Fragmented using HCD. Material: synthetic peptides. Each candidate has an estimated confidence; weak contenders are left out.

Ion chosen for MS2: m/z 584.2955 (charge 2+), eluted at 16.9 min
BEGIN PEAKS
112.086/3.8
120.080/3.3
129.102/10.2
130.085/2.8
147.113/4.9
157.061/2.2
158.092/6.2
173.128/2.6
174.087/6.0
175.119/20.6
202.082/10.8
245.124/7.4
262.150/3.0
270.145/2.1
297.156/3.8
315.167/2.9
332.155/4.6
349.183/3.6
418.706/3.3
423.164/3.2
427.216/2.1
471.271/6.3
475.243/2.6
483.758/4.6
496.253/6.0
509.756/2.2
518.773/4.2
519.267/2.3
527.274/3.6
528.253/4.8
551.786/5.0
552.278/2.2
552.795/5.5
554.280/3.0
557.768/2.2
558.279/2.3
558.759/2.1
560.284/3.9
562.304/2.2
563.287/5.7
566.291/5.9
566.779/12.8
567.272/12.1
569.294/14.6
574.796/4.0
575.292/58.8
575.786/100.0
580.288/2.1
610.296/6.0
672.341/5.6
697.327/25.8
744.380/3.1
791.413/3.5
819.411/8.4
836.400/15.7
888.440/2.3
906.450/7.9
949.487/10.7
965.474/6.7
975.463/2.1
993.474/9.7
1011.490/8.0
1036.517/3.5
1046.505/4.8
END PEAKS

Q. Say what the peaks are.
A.
| m/z | ion |
|---|---|
| 112.086 | imm R-NH3 |
| 120.080 | imm F |
| 158.092 | y1-NH3 |
| 174.087 | a2 |
| 175.119 | y1 |
| 202.082 | b2 |
| 245.124 | y2-NH3 |
| 262.150 | y2 |
| 297.156 | b3-H2O |
| 315.167 | b3 |
| 332.155 | y3-NH3 |
| 349.183 | y3 |
| 418.706 | y7-NH3++ |
| 427.216 | y7++ |
| 471.271 | b4 |
| 475.243 | y8-NH3++ |
| 483.758 | y8++ |
| 496.253 | y4 |
| 527.274 | y9++ |
| 575.292 | prec-H2O++ |
| 575.786 | prec-NH3++ |
| 610.296 | y5 |
| 672.341 | b6 |
| 697.327 | y6 |
| 791.413 | a7 |
| 819.411 | b7 |
| 836.400 | y7-NH3 |
| 888.440 | b8-H2O |
| 906.450 | b8 |
| 949.487 | y8-NH3 |
| 965.474 | a9 |
| 975.463 | b9-H2O |
| 993.474 | b9 |
| 1036.517 | y9-NH3 |

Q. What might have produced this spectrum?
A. NSLRSNFSSR
Match confidence: high
Also possible: none

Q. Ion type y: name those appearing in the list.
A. y1, y2, y3, y4, y5, y6, y7, y8 and y9.

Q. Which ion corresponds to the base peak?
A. The m/z 575.786 peak is prec-NH3++, meaning the whole peptide after loss of ammonia.

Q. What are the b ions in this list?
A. b2, b3, b4, b6, b7, b8 and b9.